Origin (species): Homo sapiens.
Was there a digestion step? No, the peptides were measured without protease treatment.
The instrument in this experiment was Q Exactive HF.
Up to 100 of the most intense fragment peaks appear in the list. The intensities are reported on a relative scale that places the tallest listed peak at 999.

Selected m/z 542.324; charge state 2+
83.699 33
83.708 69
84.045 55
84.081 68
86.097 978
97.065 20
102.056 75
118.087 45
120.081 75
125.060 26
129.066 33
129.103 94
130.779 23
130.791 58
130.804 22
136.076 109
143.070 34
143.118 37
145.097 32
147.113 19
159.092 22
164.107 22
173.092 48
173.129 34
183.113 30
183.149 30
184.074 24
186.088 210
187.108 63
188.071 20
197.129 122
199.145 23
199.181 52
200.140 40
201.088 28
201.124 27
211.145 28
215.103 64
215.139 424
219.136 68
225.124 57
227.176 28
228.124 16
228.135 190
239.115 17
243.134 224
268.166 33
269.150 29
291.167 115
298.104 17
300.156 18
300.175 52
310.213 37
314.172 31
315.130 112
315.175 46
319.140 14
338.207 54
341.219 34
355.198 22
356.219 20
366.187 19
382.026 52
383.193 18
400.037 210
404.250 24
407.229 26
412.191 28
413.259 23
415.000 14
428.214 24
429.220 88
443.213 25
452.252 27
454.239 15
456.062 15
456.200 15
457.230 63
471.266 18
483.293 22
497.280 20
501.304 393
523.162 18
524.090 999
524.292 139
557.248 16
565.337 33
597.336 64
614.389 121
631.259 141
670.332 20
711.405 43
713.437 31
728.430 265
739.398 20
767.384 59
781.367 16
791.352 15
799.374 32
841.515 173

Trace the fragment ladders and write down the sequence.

Precursor: m/z 542.324; charge: 2+; neutral mass: 1082.633 Da.

y series read C-terminus first; origin at water plus a proton (19.018):
y1 147.113: +128.095 = K
y3 291.167: +144.054 = perhaps G + S (order unknown)
y4 404.250: +113.083 = L/I
y5 501.304: +97.054 = P
y6 614.389: +113.085 = L/I
y7 728.430: +114.041 = N
y8 841.515: +113.085 = L/I
Last y ion to MH+: 242.13 = perhaps E + L/I, or K + N (order unknown)

In the b series, reading runs from the N-terminus and begins at a proton (1.007):
b2 243.134: +242.127 = perhaps E + L/I, or K + N (order unknown)
b3 356.219: +113.085 = L/I

Combined: <gap 242.127>LNLPL<gap 144.054>K. These steps give only the mass of each gap. L is written for L/I.

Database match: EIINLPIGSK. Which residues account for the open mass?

242.127 Da is EI, whose residues add up to 242.127.
144.054 Da is GS, whose residues add up to 144.053.
Calculated mass 1082.634 Da; observed 1082.633 Da.

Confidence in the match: very high, 99%
Matched peaks:
ion	m/z
imm E-H2O	84.045
imm K-NH3	84.081
imm L/I	86.097
a1	102.056
y1-H2O	129.103
y1	147.113
a2	215.139
b2-H2O	225.124
b2	243.134
int(PIG)	268.166
y3	291.167
b3-H2O	338.207
int(IIN)	341.219
int(PIGS)	355.198
b3	356.219
y4	404.250
b4-H2O	452.252
y5-H2O	483.293
y5	501.304
b5-H2O	565.337
y6	614.389
y7-NH3	711.405
y7	728.430
y8	841.515